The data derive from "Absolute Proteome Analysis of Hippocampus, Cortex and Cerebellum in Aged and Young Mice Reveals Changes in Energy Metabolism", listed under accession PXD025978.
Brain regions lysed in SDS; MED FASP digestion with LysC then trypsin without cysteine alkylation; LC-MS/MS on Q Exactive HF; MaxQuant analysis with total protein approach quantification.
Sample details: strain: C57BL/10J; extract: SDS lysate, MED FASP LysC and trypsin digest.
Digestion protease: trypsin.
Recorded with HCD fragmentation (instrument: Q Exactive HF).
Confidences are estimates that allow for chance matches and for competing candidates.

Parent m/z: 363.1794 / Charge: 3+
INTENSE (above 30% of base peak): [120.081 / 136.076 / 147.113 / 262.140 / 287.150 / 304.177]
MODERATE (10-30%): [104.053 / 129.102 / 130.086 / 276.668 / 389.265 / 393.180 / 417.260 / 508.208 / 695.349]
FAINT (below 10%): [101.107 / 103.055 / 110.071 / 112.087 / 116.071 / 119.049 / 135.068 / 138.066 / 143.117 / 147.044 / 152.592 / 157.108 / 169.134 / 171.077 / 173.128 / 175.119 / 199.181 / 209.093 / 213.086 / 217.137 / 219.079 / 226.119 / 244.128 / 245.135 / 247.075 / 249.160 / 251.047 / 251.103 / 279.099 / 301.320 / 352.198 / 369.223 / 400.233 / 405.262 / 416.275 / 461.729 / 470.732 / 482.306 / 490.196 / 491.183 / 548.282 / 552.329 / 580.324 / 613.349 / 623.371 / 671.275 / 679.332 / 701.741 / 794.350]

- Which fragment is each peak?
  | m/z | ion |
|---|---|
| 147.113 | y_1 +K |
| 262.140 | y_2 +D |
| 393.180 | y_3 +M |
| 508.208 | y_4 +D |
| 671.275 | y_5 +Y |
| 470.732 | y_7^2 +RI |
| 304.177 | b_2 +FR |
| 152.592 | b_2^2 |
| 417.260 | b_3 +I |
| 580.324 | b_4 +Y |
| 695.349 | b_5 +D |
| 129.102 | y_1-H2O |
| 130.086 | y_1-NH3 |
| 244.128 | y_2-H2O |
| 490.196 | y_4-H2O |
| 491.183 | y_4-NH3 |
| 461.729 | y_7-H2O^2 |
| 287.150 | b_2-NH3 |
| 400.233 | b_3-NH3 |
| 389.265 | a_3 |
| 552.329 | a_4 |
| 219.079 | int DM-CO |
| 247.075 | int DM |
| 251.103 | int YD-CO |
| 279.099 | int YD |
| 548.282 | int RIYD |
| 101.107 | imm. K |
| 104.053 | imm. M |
| 112.087 | imm. R-NH3 |
| 120.081 | imm. F |
| 136.076 | imm. Y |

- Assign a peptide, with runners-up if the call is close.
  1) FRIYDMDK	99%

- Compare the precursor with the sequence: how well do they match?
  The calculated m/z is 363.1795, so the error is -0.4 ppm.

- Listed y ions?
  y1, y2, y3, y4, y5 and y7.

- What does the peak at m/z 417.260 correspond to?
  Identity of m/z 417.260: b_3 - the first 3 residues (FRI), charge 1+.